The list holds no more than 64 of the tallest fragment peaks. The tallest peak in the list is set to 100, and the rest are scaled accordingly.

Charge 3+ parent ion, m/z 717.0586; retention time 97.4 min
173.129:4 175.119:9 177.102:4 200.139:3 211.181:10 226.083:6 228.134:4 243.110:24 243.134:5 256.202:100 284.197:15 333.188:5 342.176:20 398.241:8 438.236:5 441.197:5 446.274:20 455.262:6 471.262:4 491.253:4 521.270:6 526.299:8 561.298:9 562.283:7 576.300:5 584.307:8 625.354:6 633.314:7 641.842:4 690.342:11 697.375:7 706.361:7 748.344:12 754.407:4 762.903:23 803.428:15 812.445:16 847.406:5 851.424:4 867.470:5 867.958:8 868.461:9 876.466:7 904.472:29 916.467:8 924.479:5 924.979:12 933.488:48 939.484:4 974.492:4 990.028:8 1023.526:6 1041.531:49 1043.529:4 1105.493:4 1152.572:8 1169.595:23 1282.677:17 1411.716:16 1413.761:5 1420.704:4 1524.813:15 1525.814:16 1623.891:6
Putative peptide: [Carbamidomethyl]-LINQVLELQHTLEDLSAR - likely
Observed mass: 2148.154 Da
Matched peaks:
y_1 175.119
internal-IN-CO 200.139
internal-IN 228.134
internal-NQ 243.110
internal-LE 243.134
a_2 256.202
b_2 284.197
y_3 333.188
internal-NQV 342.176
b_3 398.241
y_4 446.274
internal-INQV 455.262
y_9^2 521.270
b_4 526.299
y_5 561.298
y_10-H2O^2 576.300
y_11^2 641.842
y_6 690.342
y_12^2 706.361
y_13^2 762.903
y_7 803.428
y_14^2 812.445
y_15-H2O^2 867.470
y_15-NH3^2 867.958
y_15-NH3^2+i 868.461
y_15^2 876.466
y_8 904.472
y_16-H2O^2 924.479
y_16-NH3^2 924.979
y_16^2 933.488
y_17^2 990.028
y_9-H2O 1023.526
y_9 1041.531
y_10-NH3 1152.572
y_10 1169.595
y_11 1282.677
y_12 1411.716
y_13 1524.813
y_13+i 1525.814

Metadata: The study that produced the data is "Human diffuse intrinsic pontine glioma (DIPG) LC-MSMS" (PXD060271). Sample species: Homo sapiens. Recorded for this sample: material: cells; extract: anti-Flag immunoprecipitation. Enzymatic digestion was performed using trypsin. Mass spectrometer: Q Exactive HF. Fragmentation method: HCD.